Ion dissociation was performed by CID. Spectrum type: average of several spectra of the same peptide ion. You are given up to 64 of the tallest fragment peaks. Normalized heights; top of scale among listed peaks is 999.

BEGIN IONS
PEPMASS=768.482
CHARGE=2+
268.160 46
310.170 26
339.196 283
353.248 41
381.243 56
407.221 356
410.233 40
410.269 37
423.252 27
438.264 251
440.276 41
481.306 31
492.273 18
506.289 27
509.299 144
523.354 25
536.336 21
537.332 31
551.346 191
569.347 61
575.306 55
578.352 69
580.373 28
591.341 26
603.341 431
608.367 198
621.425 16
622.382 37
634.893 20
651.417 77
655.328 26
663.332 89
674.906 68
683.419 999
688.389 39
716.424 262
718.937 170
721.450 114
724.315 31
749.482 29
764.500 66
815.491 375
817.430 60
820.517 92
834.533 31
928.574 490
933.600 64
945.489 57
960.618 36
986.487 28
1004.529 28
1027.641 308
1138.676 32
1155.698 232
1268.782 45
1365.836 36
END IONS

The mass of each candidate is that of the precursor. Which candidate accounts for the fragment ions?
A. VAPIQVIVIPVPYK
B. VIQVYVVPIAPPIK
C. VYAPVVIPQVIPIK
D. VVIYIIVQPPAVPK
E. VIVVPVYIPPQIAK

A, peptide VAPIQVIVIPVPYK. Count of matched b and y ions: 22 for A, 5 for B, 1 for C, 3 for D and 1 for E.

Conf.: 0.99
Peaks accounted for: 310.170 [y2] | 407.221 [y3] | 506.289 [y4] | 603.341 [y5] | 716.424 [y6] | 815.491 [y7] | 928.574 [y8] | 1027.641 [y9] | 1155.698 [y10] | 578.352 [y10^2+] | 1268.782 [y11] | 634.893 [y11^2+] | 1365.836 [y12] | 683.419 [y12^2+] | 718.937 [y13^2+] | 268.160 [b3] | 381.243 [b4] | 509.299 [b5] | 608.367 [b6] | 721.450 [b7] | 820.517 [b8] | 933.600 [b9] | 1138.676 [y10-NH3] | 674.906 [y12-NH3^2+] | 492.273 [b5-NH3] | 591.341 [b6-NH3] | 353.248 [a4] | 481.306 [a5] | 580.373 [a6] | 339.196 [internal PIQ] | 410.233 [internal APIQ] | 438.264 [internal PIQV] | 440.276 [internal QVIV] | 551.346 [internal PIQVI]